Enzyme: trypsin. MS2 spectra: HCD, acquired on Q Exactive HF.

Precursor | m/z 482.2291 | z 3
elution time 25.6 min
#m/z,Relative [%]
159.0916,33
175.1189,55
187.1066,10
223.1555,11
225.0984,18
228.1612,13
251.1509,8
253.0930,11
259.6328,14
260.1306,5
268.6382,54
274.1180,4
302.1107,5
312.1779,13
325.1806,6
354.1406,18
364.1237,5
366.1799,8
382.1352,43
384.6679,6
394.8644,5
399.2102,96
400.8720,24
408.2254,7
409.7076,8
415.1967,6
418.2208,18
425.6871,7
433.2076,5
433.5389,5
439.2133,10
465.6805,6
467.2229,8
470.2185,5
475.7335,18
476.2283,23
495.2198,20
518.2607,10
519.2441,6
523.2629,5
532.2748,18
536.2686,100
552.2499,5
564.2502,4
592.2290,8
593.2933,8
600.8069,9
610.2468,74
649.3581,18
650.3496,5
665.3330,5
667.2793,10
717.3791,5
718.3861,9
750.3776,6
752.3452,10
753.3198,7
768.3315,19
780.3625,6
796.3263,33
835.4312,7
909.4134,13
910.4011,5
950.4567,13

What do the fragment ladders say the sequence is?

Precursor: m/z 482.2291; charge: 3+; neutral mass: 1443.665 Da.

In the y series, reading runs from the C-terminus and begins at water plus a proton (19.018):
y1 175.1189: +156.1011 = R
y2 312.1779: +137.0590 = H
y3 399.2102: +87.0323 = S
y4 536.2686: +137.0584 = H
y5 649.3581: +113.0895 = L/I
y6 835.4312: +186.0731 = W
y7 950.4567: +115.0255 = D
Going from the last y ion to the whole peptide (MH+): 494.22 = a gap, left open

With a proton (1.007) as the starting point, the b ladder from the N-terminus reads:
b 382.1352: +381.1279 = a gap, left open
b 495.2198: +113.0846 = L/I
b 610.2468: +115.0270 = D
b 796.3263: +186.0795 = W
b 909.4134: +113.0871 = L/I

Sequence with mass gaps: [381.1279]LDWLHSHR. Each L may be isoleucine.

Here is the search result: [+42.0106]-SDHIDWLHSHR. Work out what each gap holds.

381.1279 Da is [+42.0106]-SDH, whose residues add up to 381.128.
Its calculated mass is 1443.664 Da, and the precursor gives 1443.665.

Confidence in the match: 0.99
Annotation: 175.1189 -> y1; 312.1779 -> y2; 399.2102 -> y3; 536.2686 -> y4; 268.6382 -> y4 2+; 649.3581 -> y5; 325.1806 -> y5 2+; 835.4312 -> y6; 418.2208 -> y6 2+; 950.4567 -> y7; 475.7335 -> y7 2+; 532.2748 -> y8 2+; 600.8069 -> y9 2+; 400.8720 -> y9 3+; 439.2133 -> y10 3+; 382.1352 -> b3; 495.2198 -> b4; 610.2468 -> b5; 796.3263 -> b6; 909.4134 -> b7; 518.2607 -> y4-H2O; 519.2441 -> y4-NH3; 259.6328 -> y4-H2O 2+; 409.7076 -> y6-NH3 2+; 467.2229 -> y7-NH3 2+; 364.1237 -> b3-H2O; 354.1406 -> a3; 768.3315 -> a6; 476.2283 -> precursor-H2O 3+; 223.1555 -> int. HI-CO; 225.0984 -> int. HS; 251.1509 -> int. HI; 253.0930 -> int. DH; 366.1799 -> int. DHI; 415.1967 -> int. IDW; 159.0916 -> imm W